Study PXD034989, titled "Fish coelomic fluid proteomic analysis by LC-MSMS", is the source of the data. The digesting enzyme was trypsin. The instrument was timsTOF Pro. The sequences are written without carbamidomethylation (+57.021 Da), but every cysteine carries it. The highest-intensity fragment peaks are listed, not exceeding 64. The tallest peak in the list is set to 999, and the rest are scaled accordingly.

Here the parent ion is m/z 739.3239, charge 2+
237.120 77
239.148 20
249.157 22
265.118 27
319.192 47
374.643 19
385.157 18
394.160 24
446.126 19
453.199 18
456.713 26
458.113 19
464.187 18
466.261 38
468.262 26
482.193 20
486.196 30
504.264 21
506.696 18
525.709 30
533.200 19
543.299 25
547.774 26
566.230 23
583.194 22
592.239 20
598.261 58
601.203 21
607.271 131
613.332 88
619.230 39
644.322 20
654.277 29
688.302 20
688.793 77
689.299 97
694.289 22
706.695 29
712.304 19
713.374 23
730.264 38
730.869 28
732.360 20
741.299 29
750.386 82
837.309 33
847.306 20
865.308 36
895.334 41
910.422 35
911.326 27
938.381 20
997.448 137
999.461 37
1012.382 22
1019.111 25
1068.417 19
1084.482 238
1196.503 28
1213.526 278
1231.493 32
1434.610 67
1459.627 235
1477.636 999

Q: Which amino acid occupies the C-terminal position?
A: Lysine [K].

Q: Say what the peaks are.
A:
1477.636 → parent
1213.526 → y10
1084.482 → y9
997.448 → y8
607.271 → y10^2
689.299 → y11^2 iso1
613.332 → y5
750.386 → y6
237.120 → a2
688.793 → y11^2
598.261 → y10-H2O^2
319.192 → y3
466.261 → y4
865.308 → b7
910.422 → y7
1196.503 → y10-NH3
265.118 → b2
394.160 → b3
1012.382 → b8
847.306 → b7-H2O
506.696 → b8^2

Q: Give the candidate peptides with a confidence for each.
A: TYESSCHFFATK
Confidence in the match: firm, 99%
Close rivals: none found

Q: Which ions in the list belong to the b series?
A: b2, b3, b7 and b8.

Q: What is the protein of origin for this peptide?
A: SPARC (LOC113057820, A0A6P6L9A4, Carassius auratus), residues 106 to 117 (not unique: other genes encoding it, 12).